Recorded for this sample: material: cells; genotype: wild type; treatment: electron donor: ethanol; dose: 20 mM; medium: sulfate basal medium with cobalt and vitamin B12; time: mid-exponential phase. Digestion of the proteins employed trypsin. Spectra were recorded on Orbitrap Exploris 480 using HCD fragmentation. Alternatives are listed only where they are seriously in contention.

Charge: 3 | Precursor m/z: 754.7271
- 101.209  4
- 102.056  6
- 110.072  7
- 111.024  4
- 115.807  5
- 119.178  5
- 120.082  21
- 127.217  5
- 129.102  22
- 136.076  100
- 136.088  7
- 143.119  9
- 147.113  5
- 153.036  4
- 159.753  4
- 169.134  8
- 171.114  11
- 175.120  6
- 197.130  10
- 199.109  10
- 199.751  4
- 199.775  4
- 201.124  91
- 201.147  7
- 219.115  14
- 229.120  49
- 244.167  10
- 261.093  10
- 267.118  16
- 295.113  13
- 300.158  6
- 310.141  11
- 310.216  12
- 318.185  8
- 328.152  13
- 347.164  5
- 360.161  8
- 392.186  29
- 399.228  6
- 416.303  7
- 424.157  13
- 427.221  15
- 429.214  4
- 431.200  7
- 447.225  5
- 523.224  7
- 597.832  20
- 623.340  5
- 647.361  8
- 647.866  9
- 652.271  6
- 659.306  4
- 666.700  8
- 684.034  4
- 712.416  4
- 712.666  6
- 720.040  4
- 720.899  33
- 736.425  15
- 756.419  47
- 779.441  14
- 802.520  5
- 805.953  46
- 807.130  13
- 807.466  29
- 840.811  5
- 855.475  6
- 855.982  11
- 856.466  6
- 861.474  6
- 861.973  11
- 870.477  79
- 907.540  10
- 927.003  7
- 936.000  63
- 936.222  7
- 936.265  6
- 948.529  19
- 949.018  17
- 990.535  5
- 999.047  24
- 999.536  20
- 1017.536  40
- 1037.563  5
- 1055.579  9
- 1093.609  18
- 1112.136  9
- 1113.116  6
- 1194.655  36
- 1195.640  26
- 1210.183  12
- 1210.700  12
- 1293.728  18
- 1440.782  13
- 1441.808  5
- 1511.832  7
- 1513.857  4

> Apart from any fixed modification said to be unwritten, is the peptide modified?
Modifications to report: none.

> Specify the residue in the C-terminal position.
Arginine, i.e. R.

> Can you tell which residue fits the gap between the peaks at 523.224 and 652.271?
Subtraction gives 129.047, which matches the residue mass of glutamate (E) (129.043).

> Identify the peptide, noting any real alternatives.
{"DLYMEVAFVTGEKFSEKLR": "near certain"}

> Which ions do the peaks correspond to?
y1 = 175.120, y3 = 416.303, y6 = 779.441, y7 = 907.540, y9 = 1093.609, y10 = 1194.655, y10(2+) = 597.832, y11 = 1293.728, y11(2+) = 647.361, y12 = 1440.782, y12(2+) = 720.899, y13 = 1511.832, y13(2+) = 756.419, y14(2+) = 805.953, y15(2+) = 870.477, y16(2+) = 936.000, y17(2+) = 1017.536, b2 = 229.120, b3 = 392.186, b4 = 523.224, b5 = 652.271, y15-H2O(2+) = 861.474, y15-NH3(2+) = 861.973, y16-H2O(2+) = 927.003, a2 = 201.124, int VA-CO = 143.119, int VA = 171.114, int AF = 219.115, int ME = 261.093, int YM-CO = 267.118, int YM = 295.113, int EVA = 300.158, int VAF = 318.185, int MEV = 360.161, int YME = 424.157, int MEVA = 431.200, int EVAF = 447.225, imm(E) = 102.056, imm(F) = 120.082, imm(Y) = 136.076, y11(2+) iso1 = 647.866